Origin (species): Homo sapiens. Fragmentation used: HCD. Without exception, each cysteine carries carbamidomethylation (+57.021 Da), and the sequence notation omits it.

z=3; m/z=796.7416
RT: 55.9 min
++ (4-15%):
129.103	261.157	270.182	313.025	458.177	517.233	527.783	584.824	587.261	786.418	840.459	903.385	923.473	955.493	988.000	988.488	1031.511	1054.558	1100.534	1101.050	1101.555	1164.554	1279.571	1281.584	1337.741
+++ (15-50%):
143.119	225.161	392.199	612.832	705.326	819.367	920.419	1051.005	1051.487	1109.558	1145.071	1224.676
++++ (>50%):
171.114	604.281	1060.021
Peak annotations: 129.103 y1-H2O, 143.119 a2, 171.114 b2, 261.157 y2, 270.182 b3, 392.199 y3, 458.177 internal-PDMN, 517.233 y9-H2O++, 587.261 y5-NH3, 604.281 y5, 612.832 b12++, 705.326 y6, 786.418 b8, 819.367 y7, 903.385 y8-NH3, 920.419 y8, 923.473 y16++, 988.000 y17++, 1031.511 y18++, 1051.005 y19-H2O++, 1051.487 y19-NH3++, 1060.021 y19++, 1100.534 y20-H2O++, 1101.050 y20-NH3++, 1109.558 y20++, 1145.071 y21++, 1164.554 y10, 1224.676 b12, 1279.571 y11, 1337.741 b13
Candidate sequences:
1. VAVGSESRPLIDLMTNTPDMNK: confident, 99%
Modifications: none
Monoisotopic mass: 2387.1825 Da
Mass error: +8.6 ppm
Intensity explained: 86%
Source protein: G2 and S phase-expressed protein 1 (GTSE1, Q9NYZ3)
Protein positions: 680-701
Organism: Homo sapiens
Precursor neutral mass: 2387.203 Da